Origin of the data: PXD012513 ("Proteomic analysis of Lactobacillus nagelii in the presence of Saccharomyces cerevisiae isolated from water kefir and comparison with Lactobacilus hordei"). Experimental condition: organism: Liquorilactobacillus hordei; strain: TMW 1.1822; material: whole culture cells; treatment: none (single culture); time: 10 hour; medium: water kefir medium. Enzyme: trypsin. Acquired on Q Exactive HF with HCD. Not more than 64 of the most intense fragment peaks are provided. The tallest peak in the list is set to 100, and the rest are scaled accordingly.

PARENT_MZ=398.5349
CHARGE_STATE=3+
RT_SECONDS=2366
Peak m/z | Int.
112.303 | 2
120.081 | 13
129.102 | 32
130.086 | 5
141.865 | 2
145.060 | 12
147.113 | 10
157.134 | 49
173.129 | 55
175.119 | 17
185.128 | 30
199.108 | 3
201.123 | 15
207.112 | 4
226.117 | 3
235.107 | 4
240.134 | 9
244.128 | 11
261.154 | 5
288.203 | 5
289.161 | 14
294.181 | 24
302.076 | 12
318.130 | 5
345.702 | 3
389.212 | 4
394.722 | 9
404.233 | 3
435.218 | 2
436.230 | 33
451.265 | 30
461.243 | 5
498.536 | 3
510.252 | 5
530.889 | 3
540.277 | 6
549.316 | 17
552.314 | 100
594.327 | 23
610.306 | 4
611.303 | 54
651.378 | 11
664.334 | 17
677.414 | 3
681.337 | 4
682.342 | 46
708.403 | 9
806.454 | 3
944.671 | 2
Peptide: NGTDEKLFNR
How sure: 99%
Modified residues: none
Molecular formula: C50H80N16O18
Monoisotopic mass: 1192.5836 Da
Share of listed intensity explained: 16%
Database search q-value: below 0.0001
Source protein: Glutamate ABC transporter substrate-binding protein (BSQ49_12320, A0A3Q8CYI4)
Position in protein: 257-266
Taxon: Liquorilactobacillus hordei
Measured neutral mass: 1192.583 Da
Stretches of unproven order: G2-T3
Labelled peaks: imm(F) at 120.081, y1 at 175.119, y2 at 289.161, y6-H2O^2+ at 394.722, y3 at 436.230, y7^2+ at 461.243, y9^2+ at 540.277, y4 at 549.316, y5 at 677.414, y6 at 806.454